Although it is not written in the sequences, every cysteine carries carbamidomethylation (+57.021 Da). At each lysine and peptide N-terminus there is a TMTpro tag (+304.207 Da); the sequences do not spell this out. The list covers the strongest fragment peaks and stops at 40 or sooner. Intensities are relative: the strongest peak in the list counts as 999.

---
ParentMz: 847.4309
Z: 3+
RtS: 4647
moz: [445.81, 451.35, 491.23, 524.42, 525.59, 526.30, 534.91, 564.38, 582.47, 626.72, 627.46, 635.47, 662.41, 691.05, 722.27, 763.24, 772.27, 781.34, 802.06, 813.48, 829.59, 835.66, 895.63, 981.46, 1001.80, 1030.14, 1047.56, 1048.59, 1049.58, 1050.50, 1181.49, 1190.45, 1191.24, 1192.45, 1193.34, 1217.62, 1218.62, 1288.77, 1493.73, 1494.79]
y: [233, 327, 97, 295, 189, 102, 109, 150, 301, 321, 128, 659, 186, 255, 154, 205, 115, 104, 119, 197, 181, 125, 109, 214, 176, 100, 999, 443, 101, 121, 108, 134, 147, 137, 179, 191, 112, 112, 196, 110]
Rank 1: EQCCVSLAAGLPHFSSGIFR - probable
Modifications: only the fixed ones
Formula: C105[13C]7H175N29[15N]2O32S2
Calculated mass: 2539.2636 Da
Error: +2.8 ppm
Explained intensity: 50%
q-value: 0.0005
Source protein: Glycogen debranching enzyme (AGL, P35573)
Precursor neutral mass: 2539.271 Da
Residues whose order the peaks leave open: E1-C3, C4-S6, P12-H13, F14-R20
Fragment matches: 813.48 [y7+] | 1047.56 [y9+] | 524.42 [y9++] | 1217.62 [y11+] | 1288.77 [y12+] | 722.27 [b3+] | 534.91 [b6++] | 1181.49 [b7+] | 626.72 [b8++] | 662.41 [b9++] | 691.05 [b10++] | 1493.73 [b11+] | 1050.50 [b6-H2O+] | 981.46 [b5+ or b15++] | 1048.59 [y9+ iso1] | 1218.62 [y11+ iso1] | 1494.79 [b11+ iso1]

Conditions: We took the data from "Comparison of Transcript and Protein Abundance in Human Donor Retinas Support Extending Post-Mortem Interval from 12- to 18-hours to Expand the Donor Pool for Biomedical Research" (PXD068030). This one is from Homo sapiens. Conditions of this sample: material: retina (macular punch inferior to fovea); mixed in multiplex: post-mortem interval 12 h and 18 h, 7 donors; fraction: high pH fraction 30% acetonitrile. Proteins were subjected to digestion with trypsin. Instrument: Orbitrap Eclipse; fragmentation: CID. Fragments were measured at unit resolution, so match them within 0.5 m/z.